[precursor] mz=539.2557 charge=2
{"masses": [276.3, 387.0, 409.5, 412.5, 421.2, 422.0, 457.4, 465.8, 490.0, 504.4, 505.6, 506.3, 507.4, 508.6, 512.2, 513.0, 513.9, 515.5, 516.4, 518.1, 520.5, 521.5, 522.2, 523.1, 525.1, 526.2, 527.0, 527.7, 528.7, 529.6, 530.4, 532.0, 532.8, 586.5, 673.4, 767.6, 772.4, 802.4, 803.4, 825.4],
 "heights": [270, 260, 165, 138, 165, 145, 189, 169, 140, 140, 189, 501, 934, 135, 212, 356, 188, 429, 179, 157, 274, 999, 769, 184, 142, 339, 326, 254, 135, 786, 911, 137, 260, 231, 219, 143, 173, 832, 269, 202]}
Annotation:
y5+ 673.4
y6+ 802.4
y7++ 465.8
y2+ or b2+ 276.3
p-H2O++ 530.4
y6+ isotope 803.4
Possible sequences:
1. FQELM[Oxidation]HEK	very high, 98%
Mods: oxidation on M5
Formula: C47H72N12O15S
Precursor error: +0.7 ppm
Matched intensity: 21%
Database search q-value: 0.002
Observed mass: 1076.497 Da

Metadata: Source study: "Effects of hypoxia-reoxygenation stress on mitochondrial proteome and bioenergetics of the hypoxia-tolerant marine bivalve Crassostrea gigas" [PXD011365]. The sample derives from Magallana gigas. Sample conditions: material: gill mitochondria; extract: phosphoprotein-enriched mitochondrial proteins. Protease for the digest: trypsin. The fragment scans are low resolution (about ±0.5 m/z).